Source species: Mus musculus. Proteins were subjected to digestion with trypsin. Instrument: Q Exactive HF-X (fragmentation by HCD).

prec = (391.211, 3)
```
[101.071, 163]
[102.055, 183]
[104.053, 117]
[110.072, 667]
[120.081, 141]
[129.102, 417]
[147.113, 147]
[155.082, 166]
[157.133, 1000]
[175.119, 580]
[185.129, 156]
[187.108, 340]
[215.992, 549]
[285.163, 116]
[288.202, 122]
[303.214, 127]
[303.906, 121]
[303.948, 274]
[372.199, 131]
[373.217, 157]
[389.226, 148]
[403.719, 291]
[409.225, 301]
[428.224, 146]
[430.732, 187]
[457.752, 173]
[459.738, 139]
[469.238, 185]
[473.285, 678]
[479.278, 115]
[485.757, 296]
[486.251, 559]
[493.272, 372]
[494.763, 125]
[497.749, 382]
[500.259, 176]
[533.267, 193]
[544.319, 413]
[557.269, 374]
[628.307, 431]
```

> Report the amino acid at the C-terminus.
R, arginine.

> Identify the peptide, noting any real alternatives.
ARAEEAAGQLR
Estimated confidence: almost certain

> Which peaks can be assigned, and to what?
175.119 = y1, 288.202 = y2, 473.285 = y4, 544.319 = y5, 428.224 = b4, 557.269 = b5, 628.307 = b6, 101.071 = Imm-Q, 102.055 = Imm-E

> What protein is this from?
Retinol dehydrogenase 14 (Rdh14, Q9ERI6), residues 79 to 89.